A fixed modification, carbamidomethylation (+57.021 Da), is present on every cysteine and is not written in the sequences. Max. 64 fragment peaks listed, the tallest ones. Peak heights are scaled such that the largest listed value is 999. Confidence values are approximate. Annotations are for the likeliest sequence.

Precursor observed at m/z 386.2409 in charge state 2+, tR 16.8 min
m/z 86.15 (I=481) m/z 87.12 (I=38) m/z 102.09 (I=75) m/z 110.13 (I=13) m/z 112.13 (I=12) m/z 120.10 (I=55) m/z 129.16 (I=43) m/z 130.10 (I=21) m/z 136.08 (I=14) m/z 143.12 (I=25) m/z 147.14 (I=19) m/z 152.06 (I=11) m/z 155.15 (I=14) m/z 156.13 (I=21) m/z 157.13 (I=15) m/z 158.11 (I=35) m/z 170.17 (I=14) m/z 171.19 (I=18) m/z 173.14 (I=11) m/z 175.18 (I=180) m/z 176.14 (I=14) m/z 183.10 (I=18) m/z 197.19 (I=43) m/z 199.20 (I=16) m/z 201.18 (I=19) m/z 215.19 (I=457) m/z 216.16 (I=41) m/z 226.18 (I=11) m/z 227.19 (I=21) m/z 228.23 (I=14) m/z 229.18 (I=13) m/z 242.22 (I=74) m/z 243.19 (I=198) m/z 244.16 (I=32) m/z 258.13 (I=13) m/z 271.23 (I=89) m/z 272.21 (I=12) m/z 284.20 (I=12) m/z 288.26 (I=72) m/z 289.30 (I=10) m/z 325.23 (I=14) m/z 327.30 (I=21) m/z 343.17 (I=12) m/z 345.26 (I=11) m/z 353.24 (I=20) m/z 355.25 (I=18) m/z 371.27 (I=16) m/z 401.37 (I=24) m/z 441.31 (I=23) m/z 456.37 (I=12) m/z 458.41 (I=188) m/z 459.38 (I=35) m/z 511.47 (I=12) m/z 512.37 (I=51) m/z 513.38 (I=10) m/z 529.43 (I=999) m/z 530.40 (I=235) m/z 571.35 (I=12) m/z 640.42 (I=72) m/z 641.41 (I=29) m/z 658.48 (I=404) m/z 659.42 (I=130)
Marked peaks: y5 529.43 | a2 215.19 | y6 658.48 | y5 M+1 530.40 | b2 243.19 | y4 458.41 | y1 175.18 | y6 M+1 659.42 | y2-NH3 271.23 | y6-H2O 640.42 | y2 288.26 | y5-NH3 512.37 | y4 M+1 459.38 | y1-NH3 158.11 | y3 401.37 | y4-NH3 441.31 | y5-NH3 M+1 513.38
ID: LEAGLLR
Match confidence: almost certain
Mods: none; Elemental formula: C34H62N10O10; Calculated monoisotopic mass: 770.4650 Da; Share of listed intensity explained: 69%; Cleavages seen: 6 of 6; Source protein: Radical SAM domain protein (Nmar_1388, A9A3M2); Protein's organism: Nitrosopumilus maritimus; Observed mass: 770.467 Da; Residues the ladder does not order: none

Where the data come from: The sample was taken from Nitrosopumilus maritimus SCM1. Enzyme used for proteolysis: trypsin. Recorded on Orbitrap Fusion. Fragment tolerance: 0.5 m/z.